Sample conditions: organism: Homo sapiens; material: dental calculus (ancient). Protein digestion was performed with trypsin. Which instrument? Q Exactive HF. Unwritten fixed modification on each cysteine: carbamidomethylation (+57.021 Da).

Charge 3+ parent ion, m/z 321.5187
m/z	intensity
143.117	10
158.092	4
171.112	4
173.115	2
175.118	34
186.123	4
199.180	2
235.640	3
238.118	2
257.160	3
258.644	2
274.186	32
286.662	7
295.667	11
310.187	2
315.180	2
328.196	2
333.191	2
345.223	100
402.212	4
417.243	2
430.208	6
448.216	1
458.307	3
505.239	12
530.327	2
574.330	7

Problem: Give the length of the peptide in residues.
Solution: Number of residues: 9.

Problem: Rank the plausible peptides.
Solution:
1) GKFDGLAVR, probability 99%

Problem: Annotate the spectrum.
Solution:
internal-GL-CO	143.12
y1-NH3	158.09
internal-GL	171.11
y3 2+	173.12
y1	175.12
b2	186.12
y2-NH3	257.16
y2	274.19
b3-H2O	315.18
y3-NH3	328.20
b3	333.19
y3	345.22
b4-H2O	430.21
b4	448.22
y4	458.31
b5	505.24